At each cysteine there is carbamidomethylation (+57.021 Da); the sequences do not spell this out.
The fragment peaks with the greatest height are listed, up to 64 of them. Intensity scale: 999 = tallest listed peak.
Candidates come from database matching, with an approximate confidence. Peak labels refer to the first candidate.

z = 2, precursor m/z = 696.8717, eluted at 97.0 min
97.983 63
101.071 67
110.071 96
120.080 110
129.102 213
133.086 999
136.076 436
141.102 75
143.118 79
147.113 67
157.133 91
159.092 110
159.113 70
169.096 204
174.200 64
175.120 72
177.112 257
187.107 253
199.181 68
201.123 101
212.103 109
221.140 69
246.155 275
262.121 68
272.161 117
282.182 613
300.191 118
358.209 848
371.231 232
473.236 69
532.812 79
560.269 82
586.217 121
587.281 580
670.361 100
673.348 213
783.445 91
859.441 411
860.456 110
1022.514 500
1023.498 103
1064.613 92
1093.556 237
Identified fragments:
y1 +K	147.113
y3 +PN	358.209
y4 +D	473.236
y5 +S	560.269
y6 +L	673.348
y8 +SV	859.441
y9 +Y	1022.514
y10 +A	1093.556
b2 +VS	187.107
b3 +I	300.191
b4 +A	371.231
y1-H2O	129.102
b2-H2O	169.096
b3-H2O	282.182
a2	159.113
int SI	201.123
int PN	212.103
int SIA	272.161
imm(Y)	136.076
Proposed peptides:
1. VSIAYSVLSDPNK | 99%
Mods: none; Molecular formula: C62H101N15O21; Share of listed intensity explained: 56%; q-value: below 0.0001; Measured neutral mass: 1391.729 Da

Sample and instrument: Taxon: Caenorhabditis elegans. Sample conditions: material: whole animals, neuronal proteins labelled by TurboID; genotype: pan-neuronal pkc-1(A160E) gain of function; pan-neuronal TurboID; time: young adult; extract: streptavidin-enriched proteins, total peptides. Digestion protease: trypsin. MS/MS on Q Exactive HF, fragmentation by HCD.